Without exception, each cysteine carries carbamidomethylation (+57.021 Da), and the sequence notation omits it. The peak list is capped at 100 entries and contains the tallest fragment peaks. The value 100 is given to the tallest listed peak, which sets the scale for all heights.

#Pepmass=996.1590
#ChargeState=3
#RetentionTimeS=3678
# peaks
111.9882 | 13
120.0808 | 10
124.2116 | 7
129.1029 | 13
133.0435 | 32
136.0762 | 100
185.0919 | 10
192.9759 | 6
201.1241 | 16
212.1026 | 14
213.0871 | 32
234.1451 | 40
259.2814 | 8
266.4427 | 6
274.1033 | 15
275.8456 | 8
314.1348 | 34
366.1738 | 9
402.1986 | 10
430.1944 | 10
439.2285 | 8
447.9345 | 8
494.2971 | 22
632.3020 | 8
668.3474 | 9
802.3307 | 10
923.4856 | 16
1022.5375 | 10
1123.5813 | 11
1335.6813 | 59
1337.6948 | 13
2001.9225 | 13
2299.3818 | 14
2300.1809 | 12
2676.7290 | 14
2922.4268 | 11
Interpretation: LSIGGSPGSSTGISGEYTPDTVSDNIFISK
Confidence: tentative, 60%
Could also be: -
Observed mass: 2985.455 Da
Ions assigned: 120.0808 imm F | 129.1029 y1-H2O | 136.0762 imm Y | 185.0919 internal SP | 201.1241 b2 | 213.0871 internal PD | 234.1451 y2 | 274.1033 internal SGE | 314.1348 internal TPD | 430.1944 internal SDNI | 494.2971 y4 | 668.3474 y12++ | 923.4856 y8 | 1335.6813 y12

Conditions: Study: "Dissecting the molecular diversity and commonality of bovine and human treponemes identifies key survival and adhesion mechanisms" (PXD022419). Recorded for this sample: organism: Treponema pedis; material: cell pellet. Digestion enzyme: trypsin. Note that the instrument was Q Exactive.